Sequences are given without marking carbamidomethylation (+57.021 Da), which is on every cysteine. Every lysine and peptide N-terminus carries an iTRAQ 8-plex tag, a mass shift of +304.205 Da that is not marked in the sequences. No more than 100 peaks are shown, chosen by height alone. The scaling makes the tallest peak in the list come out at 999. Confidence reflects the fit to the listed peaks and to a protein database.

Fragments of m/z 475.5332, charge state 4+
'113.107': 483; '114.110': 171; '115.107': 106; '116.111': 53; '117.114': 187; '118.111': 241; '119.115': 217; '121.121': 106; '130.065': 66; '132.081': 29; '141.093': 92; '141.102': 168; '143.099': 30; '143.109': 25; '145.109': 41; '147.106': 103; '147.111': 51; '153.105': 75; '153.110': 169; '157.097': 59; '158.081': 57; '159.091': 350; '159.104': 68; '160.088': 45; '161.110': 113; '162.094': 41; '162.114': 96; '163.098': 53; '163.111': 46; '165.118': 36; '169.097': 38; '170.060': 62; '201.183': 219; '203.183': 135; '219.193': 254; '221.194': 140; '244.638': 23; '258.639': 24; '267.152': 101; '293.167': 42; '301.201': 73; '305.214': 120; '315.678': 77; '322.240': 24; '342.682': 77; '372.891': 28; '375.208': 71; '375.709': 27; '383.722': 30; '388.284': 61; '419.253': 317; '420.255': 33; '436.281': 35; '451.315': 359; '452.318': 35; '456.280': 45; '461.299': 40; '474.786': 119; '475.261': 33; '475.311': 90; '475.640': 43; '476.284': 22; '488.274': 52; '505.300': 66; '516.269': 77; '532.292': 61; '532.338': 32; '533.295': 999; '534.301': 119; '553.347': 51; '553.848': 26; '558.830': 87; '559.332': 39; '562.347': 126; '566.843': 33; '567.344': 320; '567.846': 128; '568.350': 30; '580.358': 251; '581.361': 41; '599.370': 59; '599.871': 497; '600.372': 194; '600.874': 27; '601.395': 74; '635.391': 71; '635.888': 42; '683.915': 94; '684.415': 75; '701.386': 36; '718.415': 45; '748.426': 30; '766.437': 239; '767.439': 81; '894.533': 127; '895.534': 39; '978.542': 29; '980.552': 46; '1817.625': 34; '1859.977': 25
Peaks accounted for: {"113.107": "tag reporter", "114.110": "tag reporter", "115.107": "tag reporter", "116.111": "tag reporter", "117.114": "tag reporter", "118.111": "tag reporter", "119.115": "tag reporter", "121.121": "tag reporter", "141.102": "internal PA-CO", "159.091": "imm(W)", "169.097": "internal PA", "305.214": "whole tag", "375.208": "y3-NH3^2", "375.709": "y3-NH3^2 isotope", "383.722": "y3^2", "419.253": "b1", "420.255": "b1 isotope", "451.315": "y1", "452.318": "y1 isotope", "456.280": "y6^3", "505.300": "a2", "516.269": "b2-NH3", "533.295": "b2", "534.301": "b2 isotope", "558.830": "b5-NH3^2", "559.332": "b5-NH3^2 isotope", "562.347": "y2-H2O", "567.344": "b5^2", "567.846": "b5^2 isotope", "568.350": "b5^2 2nd isotope", "580.358": "y2", "581.361": "y2 isotope", "599.871": "y4^2", "600.372": "y4^2 isotope", "600.874": "y4^2 2nd isotope", "601.395": "internal PAK", "635.391": "y5^2", "635.888": "y5^2 isotope", "683.915": "y6^2", "684.415": "y6^2 isotope", "701.386": "b4", "748.426": "y3-H2O", "766.437": "y3", "767.439": "y3 isotope"}
Peptide call: NNPAKWEK (near certain, 99%)
Modified residues: only the fixed ones
Chemical formula: C65[13C]21H139N22[15N]3O22
Error: -5.5 ppm
Matched intensity: 65%
Bond coverage: 7 of 7
Measured neutral mass: 1898.104 Da
Stretches of unproven order: none

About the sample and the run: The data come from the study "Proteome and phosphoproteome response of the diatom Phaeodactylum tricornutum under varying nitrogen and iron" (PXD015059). Derived from Phaeodactylum tricornutum. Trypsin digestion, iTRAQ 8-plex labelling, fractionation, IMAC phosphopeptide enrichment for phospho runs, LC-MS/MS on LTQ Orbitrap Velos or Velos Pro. Sample conditions: material: cells; fraction: fraction 3. Spectra were acquired on LTQ Orbitrap Velos.